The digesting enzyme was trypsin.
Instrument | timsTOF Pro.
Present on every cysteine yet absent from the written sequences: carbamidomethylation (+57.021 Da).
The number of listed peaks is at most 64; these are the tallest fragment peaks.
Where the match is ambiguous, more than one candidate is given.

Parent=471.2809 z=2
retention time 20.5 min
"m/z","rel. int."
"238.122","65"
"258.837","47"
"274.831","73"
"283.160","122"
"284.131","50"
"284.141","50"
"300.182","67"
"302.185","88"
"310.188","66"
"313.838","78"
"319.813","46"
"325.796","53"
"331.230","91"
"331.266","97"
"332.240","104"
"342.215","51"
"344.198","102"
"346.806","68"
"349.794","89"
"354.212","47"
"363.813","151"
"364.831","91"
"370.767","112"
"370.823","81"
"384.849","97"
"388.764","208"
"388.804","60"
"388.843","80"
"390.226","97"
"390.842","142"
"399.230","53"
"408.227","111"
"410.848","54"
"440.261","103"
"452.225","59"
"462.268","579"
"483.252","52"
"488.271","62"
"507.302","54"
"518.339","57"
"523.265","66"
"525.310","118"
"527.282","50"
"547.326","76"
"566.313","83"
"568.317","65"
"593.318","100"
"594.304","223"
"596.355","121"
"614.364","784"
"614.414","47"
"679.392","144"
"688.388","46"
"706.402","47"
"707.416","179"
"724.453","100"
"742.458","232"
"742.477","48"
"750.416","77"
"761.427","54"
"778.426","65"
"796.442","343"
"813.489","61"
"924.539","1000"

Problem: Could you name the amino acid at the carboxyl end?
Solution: Lysine, written K.

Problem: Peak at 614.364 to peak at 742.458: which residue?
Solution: The peaks are 128.094 apart, matching lysine (K) with residue mass 128.095.

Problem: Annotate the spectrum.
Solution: 614.364 [y5+] | 462.268 [precursor-H2O++] | 742.458 [y6+] | 594.304 [b5-NH3+] | 408.227 [b4-NH3+] | 593.318 [b5-H2O+] | 331.230 [y3+] | 310.188 [b3-H2O+] | 778.426 [b7-NH3+] | 813.489 [y7+] | 706.402 [b6-H2O+]

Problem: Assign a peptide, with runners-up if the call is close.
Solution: QAKPWLAK
Reliability: 98%

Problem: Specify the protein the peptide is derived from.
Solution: Adenine deaminase (CCNA_03284, B8H3Z4), residues 162 to 169.

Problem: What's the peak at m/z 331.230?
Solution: m/z: 331.230 | Ion: y3+ | Description: the last 3 residues (LAK), charge 1+